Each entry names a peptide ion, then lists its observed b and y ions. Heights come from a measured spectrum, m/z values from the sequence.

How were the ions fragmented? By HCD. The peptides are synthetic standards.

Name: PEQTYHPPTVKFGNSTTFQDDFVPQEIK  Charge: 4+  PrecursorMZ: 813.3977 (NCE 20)
147.113 = 6 "y1"; 227.103 = 7 "b2"; 260.197 = 6 "y2"; 307.679 = 26 "y5 2+"; 355.161 = 11 "b3"; 357.213 = 3 "y6 2+"; 378.669 = 1 "b6 2+"; 389.239 = 3 "y3"; 517.298 = 2 "y4"; 575.780 = 3 "b10 2+"
609.804 = 9 "y10 2+"; 614.351 = 100 "y5"; 629.307 = 7 "b17 3+"; 678.330 = 7 "b18 3+"; 683.338 = 7 "y11 2+"; 713.419 = 21 "y6"; 721.016 = 25 "b19 3+"; 756.331 = 13 "b6"; 759.359 = 21 "b20 3+"; 784.386 = 2 "y13 2+"
797.701 = 43 "b21 3+"; 832.420 = 10 "y22 3+"; 842.410 = 2 "b15 2+"; 846.724 = 21 "b22 3+"; 860.488 = 15 "y7"; 879.747 = 16 "b23 3+"; 892.934 = 5 "b16 2+"; 913.434 = 2 "y16 2+"; 932.461 = 2 "y24 3+"; 943.458 = 13 "b17 2+"
975.515 = 12 "y8"; 997.798 = 2 "b26 3+"; 1008.829 = 6 "y26 3+"; 1016.992 = 14 "b18 2+"; 1035.493 = 2 "b27 3+"; 1051.844 = 2 "y27 3+"; 1081.021 = 6 "b19 2+"; 1090.542 = 28 "y9"; 1138.535 = 3 "b20 2+"; 1150.553 = 1 "b10"
1196.048 = 16 "b21 2+"; 1218.600 = 9 "y10"; 1269.582 = 17 "b22 2+"; 1319.116 = 15 "b23 2+"; 1365.668 = 3 "y11"; 1367.643 = 2 "b24 2+"

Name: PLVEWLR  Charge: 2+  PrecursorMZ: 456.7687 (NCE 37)
175.119 = 42 "y1"; 211.144 = 42 "b2"; 288.203 = 6 "y2"; 310.213 = 3 "b3"; 439.255 = 3 "b4"; 474.282 = 35 "y3"; 603.325 = 43 "y4"; 702.393 = 100 "y5"; 815.477 = 63 "y6"

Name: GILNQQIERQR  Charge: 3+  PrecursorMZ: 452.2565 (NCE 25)
171.113 = 8 "b2"; 175.119 = 1 "y1"; 230.143 = 1 "y3 2+"; 284.197 = 1 "b3"; 294.664 = 1 "y4 2+"; 303.178 = 1 "y2"; 351.206 = 1 "y5 2+"; 415.236 = 2 "y6 2+"; 459.279 = 1 "y3"; 479.265 = 8 "y7 2+"
526.298 = 1 "b5"; 536.286 = 40 "y8 2+"; 590.825 = 1 "b10 2+"; 592.828 = 100 "y9 2+"; 654.357 = 1 "b6"

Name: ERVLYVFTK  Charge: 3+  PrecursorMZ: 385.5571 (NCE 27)
147.113 = 32 "y1"; 193.113 = 1 "b3 2+"; 198.118 = 4 "y3 2+"; 247.652 = 7 "y4 2+"; 248.160 = 55 "y2"; 249.655 = 1 "b4 2+"; 286.151 = 51 "b2"; 329.184 = 2 "y5 2+"; 331.187 = 1 "b5 2+"; 385.219 = 76 "b3"
395.229 = 97 "y3"; 494.297 = 60 "y4"; 498.303 = 100 "b4"; 513.311 = 1 "y8 2+"; 657.361 = 28 "y5"; 661.367 = 80 "b5"; 760.435 = 6 "b6"; 770.445 = 1 "y6"

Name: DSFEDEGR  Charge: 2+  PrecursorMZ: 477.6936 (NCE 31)
175.119 = 5 "y1"; 203.066 = 20 "b2"; 232.140 = 16 "y2"; 350.135 = 3 "b3"; 361.183 = 29 "y3"; 376.664 = 21 "y6 2+"; 420.180 = 1 "y7 2+"; 476.210 = 78 "y4"; 479.177 = 1 "b4"; 605.253 = 100 "y5"
752.321 = 52 "y6"; 839.353 = 2 "y7"

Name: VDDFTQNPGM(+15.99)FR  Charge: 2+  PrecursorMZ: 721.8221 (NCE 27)
175.119 = 4 "y1"; 215.103 = 9 "b2"; 322.187 = 8 "y2"; 330.130 = 35 "b3"; 469.223 = 3 "y3"; 477.198 = 7 "b4"; 483.727 = 3 "y8 2+"; 526.244 = 5 "y4"; 557.261 = 4 "y9 2+"; 578.246 = 6 "b5"
614.774 = 2 "y10 2+"; 623.297 = 100 "y5"; 672.288 = 3 "y11 2+"; 706.304 = 7 "b6"; 737.340 = 49 "y6"; 820.347 = 11 "b7"; 865.398 = 36 "y7"; 966.446 = 40 "y8"; 1113.515 = 8 "y9"; 1228.542 = 7 "y10"
1343.568 = 4 "y11"

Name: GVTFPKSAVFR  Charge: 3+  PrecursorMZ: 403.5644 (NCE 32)
157.097 = 15 "b2"; 175.119 = 12 "y1"; 211.132 = 1 "y3 2+"; 258.145 = 5 "b3"; 322.187 = 12 "y2"; 354.214 = 12 "y6 2+"; 359.200 = 7 "b7 2+"; 402.740 = 68 "y7 2+"; 405.213 = 1 "b4"; 421.256 = 11 "y3"
476.274 = 9 "y8 2+"; 492.293 = 16 "y4"; 517.787 = 1 "b10 2+"; 526.798 = 4 "y9 2+"; 579.325 = 100 "y5"; 630.361 = 2 "b6"; 707.420 = 38 "y6"; 717.393 = 1 "b7"; 788.430 = 2 "b8"; 804.473 = 83 "y7"
951.541 = 1 "y8"

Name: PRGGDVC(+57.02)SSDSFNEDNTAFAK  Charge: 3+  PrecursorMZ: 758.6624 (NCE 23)
147.113 = 26 "y1"; 218.150 = 48 "y2"; 254.161 = 3 "b2"; 365.218 = 41 "y3"; 371.669 = 21 "b7 2+"; 415.185 = 12 "b8 2+"; 436.255 = 18 "y4"; 458.701 = 8 "b9 2+"; 483.231 = 18 "b5"; 505.233 = 30 "y9 2+"
516.214 = 92 "b10 2+"; 537.303 = 15 "y5"; 559.730 = 81 "b11 2+"; 578.767 = 29 "y10 2+"; 582.299 = 39 "b6"; 622.283 = 13 "y11 2+"; 633.264 = 39 "b12 2+"; 651.346 = 37 "y6"; 690.286 = 60 "b13 2+"; 723.313 = 11 "y13 2+"
742.330 = 30 "b7"; 754.807 = 59 "b14 2+"; 766.373 = 73 "y7"; 812.321 = 19 "b15 2+"; 829.362 = 21 "b8"; 869.342 = 9 "b16 2+"; 895.416 = 61 "y8"; 916.394 = 11 "b9"; 955.385 = 11 "b18 2+"; 1009.458 = 100 "y9"
1028.919 = 14 "b19 2+"; 1031.421 = 25 "b10"; 1064.437 = 7 "b20 2+"; 1118.453 = 23 "b11"; 1156.527 = 35 "y10"; 1243.559 = 26 "y11"; 1265.521 = 14 "b12"; 1358.586 = 12 "y12"; 1445.618 = 7 "y13"; 1532.650 = 5 "y14"

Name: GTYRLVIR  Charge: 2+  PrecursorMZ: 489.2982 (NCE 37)
159.076 = 12 "b2"; 175.119 = 100 "y1"; 239.624 = 1 "b4 2+"; 250.681 = 1 "y4 2+"; 288.203 = 15 "y2"; 296.166 = 2 "b5 2+"; 322.140 = 1 "b3"; 328.732 = 3 "y5 2+"; 345.700 = 1 "b6 2+"; 387.271 = 25 "y3"
410.264 = 9 "y6 2+"; 460.787 = 2 "y7 2+"; 478.241 = 20 "b4"; 500.355 = 63 "y4"; 591.325 = 19 "b5"; 690.393 = 48 "b6"; 803.477 = 36 "b7"

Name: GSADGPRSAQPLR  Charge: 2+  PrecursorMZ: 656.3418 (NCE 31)
145.061 = 1 "b2"; 175.119 = 9 "y1"; 216.098 = 1 "b3"; 331.125 = 1 "b4"; 385.256 = 3 "y3"; 388.146 = 1 "b5"; 462.772 = 1 "y8 2+"; 464.218 = 1 "b10 2+"; 491.283 = 100 "y9 2+"; 512.744 = 1 "b11 2+"
513.314 = 1 "y4"; 548.797 = 1 "y10 2+"; 569.286 = 1 "b12 2+"; 584.352 = 1 "y5"; 627.831 = 1 "y12 2+"; 671.383 = 2 "y6"; 799.369 = 1 "b9"; 927.428 = 6 "b10"; 1137.565 = 4 "b12"

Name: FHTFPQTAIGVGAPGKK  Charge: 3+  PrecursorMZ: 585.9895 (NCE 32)
147.113 = 32 "y1"; 275.208 = 5 "y2"; 285.135 = 19 "b2"; 315.655 = 3 "b5 2+"; 328.708 = 3 "y7 2+"; 357.219 = 6 "y8 2+"; 379.685 = 8 "b6 2+"; 386.182 = 6 "b3"; 413.761 = 6 "y9 2+"; 429.282 = 48 "y4"
430.208 = 17 "b7 2+"; 465.727 = 9 "b8 2+"; 500.319 = 6 "y5"; 533.251 = 17 "b4"; 557.341 = 44 "y6"; 600.314 = 4 "b11 2+"; 612.359 = 13 "y13 2+"; 630.303 = 3 "b5"; 656.409 = 15 "y7"; 685.893 = 3 "y14 2+"
713.430 = 100 "y8"; 758.362 = 11 "b6"; 826.515 = 31 "y9"; 859.410 = 8 "b7"; 930.447 = 27 "b8"; 998.599 = 6 "y11"; 1043.531 = 3 "b9"; 1100.552 = 7 "b10"

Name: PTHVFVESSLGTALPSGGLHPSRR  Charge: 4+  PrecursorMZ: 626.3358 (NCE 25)
175.119 = 4 "y1"; 341.190 = 4 "b6 2+"; 355.197 = 6 "y10 3+"; 392.891 = 2 "y11 3+"; 405.711 = 5 "b7 2+"; 435.235 = 3 "b4"; 449.227 = 6 "b8 2+"; 492.743 = 5 "b9 2+"; 532.291 = 58 "y10 2+"; 549.285 = 3 "b10 2+"
577.796 = 4 "b11 2+"; 582.303 = 8 "b5"; 588.833 = 25 "y11 2+"; 624.352 = 27 "y12 2+"; 628.320 = 4 "b12 2+"; 663.838 = 5 "b13 2+"; 674.876 = 27 "y13 2+"; 681.372 = 7 "b6"; 703.387 = 100 "y14 2+"; 720.380 = 2 "b14 2+"
759.929 = 9 "y15 2+"; 803.445 = 6 "y16 2+"; 810.414 = 8 "b7"; 812.422 = 4 "b16 2+"; 846.961 = 5 "y17 2+"; 897.446 = 4 "b8"; 984.479 = 10 "b9"; 1154.584 = 2 "b11"

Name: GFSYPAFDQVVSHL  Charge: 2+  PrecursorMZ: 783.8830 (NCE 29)
132.102 = 1 "y1"; 205.097 = 24 "b2"; 269.161 = 6 "y2"; 292.129 = 39 "b3"; 356.193 = 11 "y3"; 455.193 = 2 "b4"; 455.261 = 8 "y4"; 472.745 = 1 "y8 2+"; 552.245 = 1 "b5"; 554.330 = 4 "y5"
556.790 = 68 "y10 2+"; 623.282 = 1 "b6"; 638.322 = 15 "y11 2+"; 682.388 = 6 "y6"; 770.351 = 1 "b7"; 797.415 = 9 "y7"; 944.484 = 13 "y8"; 1015.521 = 11 "y9"; 1112.573 = 100 "y10"; 1275.637 = 4 "y11"
1362.669 = 5 "y12"